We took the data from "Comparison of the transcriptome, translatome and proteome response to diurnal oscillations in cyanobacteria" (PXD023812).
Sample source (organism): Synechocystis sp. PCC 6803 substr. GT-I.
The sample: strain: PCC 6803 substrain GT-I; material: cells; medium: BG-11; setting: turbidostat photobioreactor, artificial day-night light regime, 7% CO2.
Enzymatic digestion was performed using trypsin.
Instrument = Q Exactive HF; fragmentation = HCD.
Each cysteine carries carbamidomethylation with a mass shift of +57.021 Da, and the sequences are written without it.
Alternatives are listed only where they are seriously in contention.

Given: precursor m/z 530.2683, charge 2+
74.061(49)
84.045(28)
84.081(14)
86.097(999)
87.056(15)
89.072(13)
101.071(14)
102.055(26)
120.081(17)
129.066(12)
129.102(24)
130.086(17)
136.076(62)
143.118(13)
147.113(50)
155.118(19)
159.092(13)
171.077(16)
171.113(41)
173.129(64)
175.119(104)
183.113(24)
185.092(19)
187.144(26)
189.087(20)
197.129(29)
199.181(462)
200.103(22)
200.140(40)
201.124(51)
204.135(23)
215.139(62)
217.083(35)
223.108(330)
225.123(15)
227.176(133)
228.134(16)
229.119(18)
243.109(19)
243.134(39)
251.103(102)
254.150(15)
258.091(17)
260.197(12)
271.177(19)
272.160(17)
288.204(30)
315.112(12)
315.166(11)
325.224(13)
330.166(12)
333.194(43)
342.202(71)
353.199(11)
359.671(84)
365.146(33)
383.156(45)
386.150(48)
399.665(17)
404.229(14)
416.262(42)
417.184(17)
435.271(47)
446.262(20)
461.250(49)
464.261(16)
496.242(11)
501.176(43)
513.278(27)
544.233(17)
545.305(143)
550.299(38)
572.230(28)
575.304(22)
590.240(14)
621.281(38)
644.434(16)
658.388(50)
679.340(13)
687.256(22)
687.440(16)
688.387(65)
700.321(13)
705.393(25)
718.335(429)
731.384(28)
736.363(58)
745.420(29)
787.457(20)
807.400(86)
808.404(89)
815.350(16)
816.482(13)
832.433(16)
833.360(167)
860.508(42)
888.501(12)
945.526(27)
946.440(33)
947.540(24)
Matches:
- LLDPCGAWK (firm, 99%)
Formula: C48H74N12O13S; Calculated monoisotopic mass: 1058.5219 Da; Precursor error: +0.1 ppm; Intensity explained: 52%; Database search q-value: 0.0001; Protein: Sll0236 protein (sll0236, P73902); Stretches of unproven order: none
Assigned peaks:
immonium L/I	86.10
a2	199.18
y6	718.34
y7	833.36
b2	227.18
y6++	359.67
b3	342.20
LD-CO internal	201.12
y1	147.11
y4	461.25
PCGA internal	386.15
y2	333.19
y5	621.28
y8	946.44
PCGAW internal	572.23
y1-H2O	129.10
LD internal	229.12
y7++	417.18
y1-NH3	130.09
PC internal	258.09
y7-H2O	815.35
immonium K-NH3	84.08
y3	404.23
GA-CO internal	101.07
immonium W	159.09
GA internal	129.07
PCG internal	315.11
Probable second peptide in the scan: IGTVLELEGK (2+, m/z 529.81): b2 171.11, y2 204.14, b3 272.16, y4 446.26, y5 575.30, y6 688.39, y7 787.46, y8 888.50, y9 945.53